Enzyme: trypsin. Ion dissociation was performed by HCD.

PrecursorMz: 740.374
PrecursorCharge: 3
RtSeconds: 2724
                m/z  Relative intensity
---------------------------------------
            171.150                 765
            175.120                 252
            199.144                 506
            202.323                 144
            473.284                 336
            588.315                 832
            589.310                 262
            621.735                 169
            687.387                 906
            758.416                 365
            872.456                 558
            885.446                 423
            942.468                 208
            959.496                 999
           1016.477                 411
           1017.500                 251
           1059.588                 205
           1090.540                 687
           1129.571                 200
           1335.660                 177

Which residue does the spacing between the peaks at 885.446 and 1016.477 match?
Spacing 131.031 -> methionine (M), residue mass 131.040.

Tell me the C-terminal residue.
R (arginine).

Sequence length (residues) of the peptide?
21 amino acid residues.

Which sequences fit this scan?
VVLGAGC(cam)VEMLMSNAVDNLAR
Probability correct: 99%

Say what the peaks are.
y1+: 175.120
y4+: 473.284
y5+: 588.315
y6+: 687.387
y7+: 758.416
y8+: 872.456
y9+: 959.496
y10+: 1090.540
b2+: 199.144
b9+: 885.446
b10+: 1016.477
b11+: 1129.571
y9-NH3+: 942.468
a2+: 171.150

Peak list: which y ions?
y1, y4, y5, y6, y7, y8, y9 and y10.